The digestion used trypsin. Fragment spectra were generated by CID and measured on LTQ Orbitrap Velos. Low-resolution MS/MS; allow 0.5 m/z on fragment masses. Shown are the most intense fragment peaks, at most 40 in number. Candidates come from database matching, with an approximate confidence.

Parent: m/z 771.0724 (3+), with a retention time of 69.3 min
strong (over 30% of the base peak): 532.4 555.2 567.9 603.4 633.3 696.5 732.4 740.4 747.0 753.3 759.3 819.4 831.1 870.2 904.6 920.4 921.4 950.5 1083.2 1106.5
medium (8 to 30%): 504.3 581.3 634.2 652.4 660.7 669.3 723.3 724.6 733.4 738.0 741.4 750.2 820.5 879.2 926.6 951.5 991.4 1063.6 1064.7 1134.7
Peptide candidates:
  LAEQINAPIIAADATSVEDLEK	confident, 99%
Precursor error: -0.0 ppm
Backbone bonds with an ion: 14 of 21
Precursor neutral mass: 2310.195 Da
Residues whose order the peaks leave open: L1-I5, P8-I9, D19-E21
Assigned peaks: 504.3 is y4 | 555.2 is b5 | 567.9 is b11^2 | 603.4 is b12^2 | 633.3 is y5 | 634.2 is y5+i | 669.3 is b6 | 696.5 is b14^2 | 723.3 is b7-17 | 732.4 is y6 | 733.4 is y6+i | 738.0 is y14^2 or b15-18^2 | 740.4 is b7 | 741.4 is b7+i | 747.0 is b15^2 | 819.4 is y7 | 831.1 is b17-18^2 | 879.2 is y17^2 | 904.6 is b18^2 | 920.4 is y8 | 921.4 is y8+i | 926.6 is y18-18^2 | 950.5 is b9 | 951.5 is b9+i | 991.4 is y9 | 1063.6 is b10 | 1064.7 is b10+i | 1083.2 is b21^2 | 1106.5 is y10 | 1134.7 is b11